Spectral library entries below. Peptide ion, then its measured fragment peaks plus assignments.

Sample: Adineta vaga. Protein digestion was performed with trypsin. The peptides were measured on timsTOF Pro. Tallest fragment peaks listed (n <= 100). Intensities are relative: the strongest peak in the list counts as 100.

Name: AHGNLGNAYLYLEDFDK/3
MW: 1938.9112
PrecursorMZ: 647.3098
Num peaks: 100
242.1158 5
249.1619 4
277.1556 6
312.2102 5
316.1680 5
317.1282 4
337.1581 6
345.1985 4
346.6714 4
360.1708 4
368.1810 4 b8^2
377.7275 4
378.1841 4
393.1963 4
417.7126 4
441.2052 4 b9-NH3^2
460.1753 4
473.7655 5
475.2514 22
493.2525 7 b5
494.7458 4
497.7472 4 b10-NH3^2
499.2672 4
506.2522 4 b10^2
510.7649 5
521.7552 4 y8^2
522.2810 4 a6
524.2362 17 y4
532.5952 4
540.5981 5
550.2781 13 b6
556.1802 4
567.3098 4
574.2899 5
579.9667 5
590.2466 4
591.2960 12
594.6270 7
599.3614 5
601.2861 4
604.0054 5
613.8542 5
618.2540 5
621.2680 11
650.2772 4
653.2758 29 y5
655.2806 4
664.3163 21 b7
684.8314 5
690.3183 14
690.3694 8
704.4011 4
714.3479 6
718.3265 15 b8-NH3
731.3362 4
735.3344 4
735.3557 47 b8
746.4104 6
766.3660 35 y6
768.3644 20
771.9036 5
777.4078 6
778.4064 6
784.4291 5
785.4457 11
785.8281 4
795.3241 8
799.9174 5
801.4198 5
805.9521 4
810.9066 5
811.4901 5
830.3729 4
834.4437 7
841.4597 7
842.4222 5
855.4585 13
864.4176 13
866.9583 4
870.9440 4
871.4780 4
881.3876 6 b9-NH3
888.4470 7
914.8873 5
915.3897 7
921.5029 4
929.4236 52 y7
1011.5018 9 b10
1042.5109 22 y8
1042.5284 14
1044.4941 4
1050.4320 5
1109.5923 9
1404.7471 21
1581.8148 10
1637.8066 100
1697.7275 23
1711.9342 21
1736.8734 15
1795.8383 36
Conf.: very high

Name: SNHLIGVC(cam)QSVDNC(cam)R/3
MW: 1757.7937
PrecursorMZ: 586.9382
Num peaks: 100
289.0991 8 internal-C(cam)Q
314.1818 3
336.1477 5
336.1565 3
339.1425 12 b3
347.2043 14
352.1922 14
356.1673 3
366.6631 5 y6-H2O^2
376.1069 3
378.6843 3
393.1837 3
399.1600 4
414.1654 4
422.6866 3
424.2376 3
430.6917 4 y7-H2O^2
432.1684 3 y3-NH3
449.1949 26 y3
450.1772 3
451.1899 4
452.2258 19 b4
459.7499 3
472.1986 3
488.6228 4
491.2505 4
496.2471 3 b9-H2O^2
499.2318 4
502.1898 9
511.1980 6 y8-NH3^2
511.7517 3
512.1937 9
517.1617 4
519.7106 7 y8^2
532.7673 5
537.3173 8 a5
540.7605 5
541.2477 3
546.6070 3
552.2537 5
554.2694 3
558.2518 4
564.2004 5
564.2220 90 y4
565.3091 33 b5
567.9488 3
569.0499 4
569.5460 4
571.6346 3
576.3035 4
578.7978 4
580.3232 7
583.0588 4
584.2665 3
588.9442 5
596.2689 3
601.8038 5
606.3179 6
614.3104 3
622.3273 43 b6
654.3507 3
663.2867 51 y5
667.3359 3
674.3317 4
687.6958 4
693.4047 15 a7
707.3685 6
710.6950 3
717.8373 4
721.3602 3
721.4008 81 b7
728.0054 5
729.8563 4
732.3174 5 y6-H2O
733.0109 3
733.2945 5 y6-NH3
750.3177 100 y6
752.2888 4
753.4093 4
779.4261 3
790.4371 4
801.9114 4
805.4251 3
807.8951 3
819.4097 3
831.3747 5
843.3452 3
860.3508 29
878.3837 29 y7
879.3569 4
881.4331 11 b8
883.3097 3
959.5511 3
1003.3796 6
1038.4165 8 y8
1097.5232 6
2145.0645 15
2344.1941 35
2931.2415 22
4691.4878 18
Conf.: very high

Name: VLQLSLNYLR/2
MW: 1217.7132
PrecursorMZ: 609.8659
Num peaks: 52
242.1505 3 internal-LQ
288.1997 2 y2
296.1974 1
307.1471 1
311.1736 1
312.1620 1
315.1667 2 internal-SLN
341.2191 12 b3
365.7125 1
379.2372 3
381.2411 1
383.7177 2
410.2483 1
416.2231 1
424.2542 2
434.2419 1 y3-NH3
451.2662 8 y3
460.2206 2
476.2576 1
482.4235 1
503.7902 1 y8^2
508.7744 1
528.2787 2
539.2866 3
541.3399 2 b5
548.2872 3 y4-NH3
563.3172 2
565.3116 20 y4
576.2773 4
591.3221 1
661.3678 3 y5-NH3
678.3939 26 y5
736.4166 1
747.4189 4 y6-H2O
748.4029 4 y6-NH3
765.4267 100 y6
803.4536 1
814.4493 1
833.3943 1
860.4983 4 y7-H2O
861.4753 1 y7-NH3
878.5118 74 y7
879.4793 1
938.4482 2
988.5578 23 y8-H2O
989.5424 12 y8-NH3
1006.5113 1
1006.5679 63 y8
1008.6012 1
1101.6292 2
1119.6558 5 y9
5000.0000 2
Conf.: very high